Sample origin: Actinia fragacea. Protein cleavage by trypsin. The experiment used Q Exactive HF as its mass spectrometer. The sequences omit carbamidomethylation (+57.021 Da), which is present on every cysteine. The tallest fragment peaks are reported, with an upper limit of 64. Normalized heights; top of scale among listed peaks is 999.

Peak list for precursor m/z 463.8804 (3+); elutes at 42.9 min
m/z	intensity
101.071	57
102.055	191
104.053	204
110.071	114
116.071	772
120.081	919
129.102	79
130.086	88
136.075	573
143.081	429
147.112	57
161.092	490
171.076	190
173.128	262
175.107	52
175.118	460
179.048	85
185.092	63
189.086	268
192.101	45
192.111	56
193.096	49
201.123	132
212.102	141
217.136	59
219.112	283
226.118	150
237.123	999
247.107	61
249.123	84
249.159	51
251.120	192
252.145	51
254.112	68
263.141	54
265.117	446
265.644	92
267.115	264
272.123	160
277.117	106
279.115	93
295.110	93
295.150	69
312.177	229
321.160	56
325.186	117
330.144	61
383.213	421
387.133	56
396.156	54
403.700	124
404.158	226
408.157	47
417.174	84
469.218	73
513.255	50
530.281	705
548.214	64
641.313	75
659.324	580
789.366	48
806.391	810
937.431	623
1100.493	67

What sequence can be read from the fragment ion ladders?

The neutral mass of the precursor (m/z 463.8804, 3+) is 1388.619 Da.

The y-ion series, read from the C-terminus, with a start of 19.018 (water plus a proton):
y1 175.118: +156.100 = R
y2 312.177: +137.059 = H
y3 383.213: +71.036 = A
y4 530.281: +147.068 = F
y5 659.324: +129.043 = E
y6 806.391: +147.067 = F
y7 937.431: +131.040 = M
y8 1100.493: +163.062 = Y
Whole peptide (MH+) minus the last y ion: 289.13 = residues not identified by this step

These singly charged ions give only part of the sequence: <gap 289.13>YMFEFAHR.

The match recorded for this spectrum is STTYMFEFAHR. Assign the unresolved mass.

STT accounts for the 289.13 gap (calc. 289.127).
The peptide's calculated mass is 1388.618 Da.

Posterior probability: 99%
Fragment annotation: 102.06: imm(E); 104.05: imm(M); 110.07: imm(H); 120.08: imm(F); 136.08: imm(Y); 161.09: a2; 171.08: b2-18; 175.12: y1; 189.09: b2; 192.11: y3^2; 219.11: internal FA; 237.12: internal TY-28; 247.11: internal TY-18; 249.12: internal FE-28; 251.12: internal MF-28; 265.12: internal TY; 265.64: y4^2; 267.12: internal YM-28; 272.12: b3-18; 277.12: internal FE; 279.12: internal MF; 295.11: internal YM; 295.15: y2-17; 312.18: y2; 321.16: y5-18^2; 383.21: y3; 396.16: internal TYM; 403.70: y6^2; 408.16: internal MFE; 469.22: y7^2; 513.26: y4-17; 530.28: y4; 641.31: y5-18; 659.32: y5; 789.37: y6-17; 806.39: y6; 937.43: y7; 1100.49: y8